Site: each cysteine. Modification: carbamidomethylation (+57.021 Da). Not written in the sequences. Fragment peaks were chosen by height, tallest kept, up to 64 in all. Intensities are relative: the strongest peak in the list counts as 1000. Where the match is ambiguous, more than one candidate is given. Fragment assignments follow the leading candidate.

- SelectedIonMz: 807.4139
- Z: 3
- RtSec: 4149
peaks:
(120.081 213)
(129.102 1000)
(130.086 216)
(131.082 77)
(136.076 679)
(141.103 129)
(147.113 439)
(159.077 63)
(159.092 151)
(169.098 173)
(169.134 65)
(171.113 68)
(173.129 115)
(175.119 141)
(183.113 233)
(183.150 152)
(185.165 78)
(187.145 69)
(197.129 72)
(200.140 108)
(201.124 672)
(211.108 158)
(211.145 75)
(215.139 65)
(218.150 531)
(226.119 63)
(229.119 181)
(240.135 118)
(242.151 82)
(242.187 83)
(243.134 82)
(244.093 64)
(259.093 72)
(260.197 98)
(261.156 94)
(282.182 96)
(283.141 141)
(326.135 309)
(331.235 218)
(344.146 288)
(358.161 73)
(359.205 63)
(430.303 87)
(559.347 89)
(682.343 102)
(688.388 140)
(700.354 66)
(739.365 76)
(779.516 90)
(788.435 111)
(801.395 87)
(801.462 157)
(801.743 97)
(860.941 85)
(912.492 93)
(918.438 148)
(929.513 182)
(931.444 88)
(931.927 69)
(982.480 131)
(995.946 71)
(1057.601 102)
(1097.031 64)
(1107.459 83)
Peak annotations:
- y1, 147.113
- y2, 218.150
- y3, 331.235
- y4, 430.303
- y5, 559.347
- y6, 688.388
- y14 2+, 860.941
- b2, 229.119
- b3, 344.146
- b6, 700.354
- b15 2+, 931.444
- y1-H2O, 129.102
- y1-NH3, 130.086
- y2-H2O, 200.140
- b2-H2O, 211.108
- b3-H2O, 326.135
- b6-H2O, 682.343
- a2, 201.124
- p-NH3 3+, 801.743
- int. LE-CO, 215.139
- int. QL, 242.151
- int. LK, 242.187
- int. LE, 243.134
- int. DQ, 244.093
- int. EQ(+0.98), 259.093
- int. EQ(+0.98)V, 358.161
- Imm-Y, 136.076
Proposed peptides:
1. EVDLKDYEDQQKQLEQ(+0.98)VIAK (prob. 0.99)
Modified residues: deamidation on Q16 | Molecular formula: C105H170N26O39 | Calculated monoisotopic mass: 2419.2119 Da | Bond coverage: 9 of 19 | Source protein: Fibrinogen alpha chain (FGA, P02671) | Taxon: Homo sapiens | Precursor neutral mass: 2419.220 Da | Residues the ladder does not order: E1-V2, L4-D6, Y7-L14

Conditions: Sample from Homo sapiens. Sample details: clinical group: histologically normal; time: fetal; material: liver; extract: basic reversed-phase peptide fractionation; method: basic reversed-phase fractionation, LTQ Orbitrap Elite; fraction: 30. Protease for the digest: trypsin. Fragmentation: HCD.